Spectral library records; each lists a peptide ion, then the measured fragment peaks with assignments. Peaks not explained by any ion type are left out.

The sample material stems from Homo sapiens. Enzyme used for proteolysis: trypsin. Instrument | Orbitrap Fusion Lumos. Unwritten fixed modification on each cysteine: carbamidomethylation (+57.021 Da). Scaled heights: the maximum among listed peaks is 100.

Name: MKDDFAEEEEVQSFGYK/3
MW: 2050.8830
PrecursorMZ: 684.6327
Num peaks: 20
201.123 24 internal EV-CO
228.133 16 internal VQ
229.118 22 internal EV
241.081 35 internal EE-H2O
259.092 30 internal EE
310.177 22 y2
367.198 43 y3
449.166 18 internal DDFA
514.266 39 y4
601.298 66 y5
708.300 22 b6
711.349 19 y6-H2O
712.334 66 y6-NH3
729.357 100 y6
828.428 63 y7
837.350 27 b7
957.466 45 y8
1086.509 20 y9
1224.471 18 b10
1225.476 19 b10 iso1
Assignment confidence: secure

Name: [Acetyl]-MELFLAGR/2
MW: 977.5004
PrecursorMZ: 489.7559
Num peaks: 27
102.054 21 immonium E
104.052 12 immonium M
120.080 14 immonium F
146.062 29 a1
158.091 2 y1-NH3
174.057 42 b1
175.118 6 y1
215.115 4 y2-NH3
215.138 10 internal EL-CO
232.139 19 y2
233.164 10 internal LF-CO
243.135 3 internal EL
261.158 7 internal LF
286.150 6 y3-NH3
303.100 48 b2
303.176 33 y3
372.189 3 internal ELF-H2O
388.188 4 a3
390.201 3 internal ELF
399.229 2 y4-NH3
416.185 18 b3
416.260 60 y4
563.254 4 b4
563.329 100 y5
676.412 42 y6
787.445 7 y7-H2O
805.455 29 y7
Assignment confidence: secure

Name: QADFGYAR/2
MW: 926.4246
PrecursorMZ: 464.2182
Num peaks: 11
120.080 100 immonium F
136.075 61 immonium Y
172.107 14 a2
175.119 52 y1
246.155 22 y2
297.119 18 b3-H2O
409.220 19 y3
455.211 40 parent-H2O^2+
466.239 75 y4
613.309 53 y5
728.340 49 y6
Assignment confidence: secure